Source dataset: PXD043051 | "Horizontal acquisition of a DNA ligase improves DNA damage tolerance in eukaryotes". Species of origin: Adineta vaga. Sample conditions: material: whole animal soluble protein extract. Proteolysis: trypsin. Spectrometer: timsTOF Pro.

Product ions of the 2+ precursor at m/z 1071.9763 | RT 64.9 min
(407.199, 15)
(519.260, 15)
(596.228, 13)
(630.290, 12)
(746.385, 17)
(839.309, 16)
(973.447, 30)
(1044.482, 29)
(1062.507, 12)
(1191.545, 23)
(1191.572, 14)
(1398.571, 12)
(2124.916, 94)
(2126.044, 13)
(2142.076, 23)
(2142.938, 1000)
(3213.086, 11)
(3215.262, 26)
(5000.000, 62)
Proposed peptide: TSDEYNEIFAGNIDDHFR
Confidence: 90%
Mods: none; Chemical formula: C93H131N25O34; Monoisotopic mass: 2141.9290 Da; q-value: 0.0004; Measured neutral mass: 2141.938 Da; Order not shown by the fragments: T1-Y5, N6-E7, G11-R18
Fragment annotation:
- b5, 596.228
- b7, 839.309
- y8, 973.447
- y9, 1044.482
- y10, 1191.545
- parent, 2142.938